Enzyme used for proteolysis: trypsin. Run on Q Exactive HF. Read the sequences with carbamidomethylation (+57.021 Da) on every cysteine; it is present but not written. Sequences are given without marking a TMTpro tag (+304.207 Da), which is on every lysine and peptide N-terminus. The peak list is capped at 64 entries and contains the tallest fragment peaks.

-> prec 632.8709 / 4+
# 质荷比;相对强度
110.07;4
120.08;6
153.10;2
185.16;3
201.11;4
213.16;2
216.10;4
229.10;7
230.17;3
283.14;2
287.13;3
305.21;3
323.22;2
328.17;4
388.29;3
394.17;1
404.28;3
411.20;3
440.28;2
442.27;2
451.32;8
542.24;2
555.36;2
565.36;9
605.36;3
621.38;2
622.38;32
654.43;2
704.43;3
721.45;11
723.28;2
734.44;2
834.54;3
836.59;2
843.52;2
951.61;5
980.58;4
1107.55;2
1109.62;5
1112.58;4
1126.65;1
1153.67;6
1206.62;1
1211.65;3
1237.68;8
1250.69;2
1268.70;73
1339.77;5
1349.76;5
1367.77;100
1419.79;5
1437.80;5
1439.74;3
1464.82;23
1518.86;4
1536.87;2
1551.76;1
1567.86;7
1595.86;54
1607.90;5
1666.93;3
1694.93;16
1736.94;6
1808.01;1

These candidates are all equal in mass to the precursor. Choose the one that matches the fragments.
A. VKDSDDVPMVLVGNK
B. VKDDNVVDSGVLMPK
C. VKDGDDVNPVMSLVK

Answer: A
Matched b and y ions stand at 15 for A, 5 for B and 4 for C.

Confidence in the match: near certain, 99%
Assigned peaks: 185.16 is VL-CO internal | 201.11 is PM-CO internal | 213.16 is VL internal | 229.10 is PM internal | 305.21 is intact tag | 328.17 is VPM internal | 404.28 is b1 | 451.32 is y1 | 565.36 is y2 | 605.36 is y3-NH3 | 622.38 is y3 | 704.43 is y4-NH3 | 721.45 is y4 | 834.54 is y5 | 836.59 is b2 | 951.61 is b3 | 1153.67 is b5 | 1250.69 is b6-H2O | 1268.70 is b6 | 1339.77 is a7 | 1349.76 is b7-H2O | 1367.77 is b7 | 1464.82 is b8 | 1567.86 is a9 | 1595.86 is b9 | 1666.93 is a10 | 1694.93 is b10 | 1808.01 is b11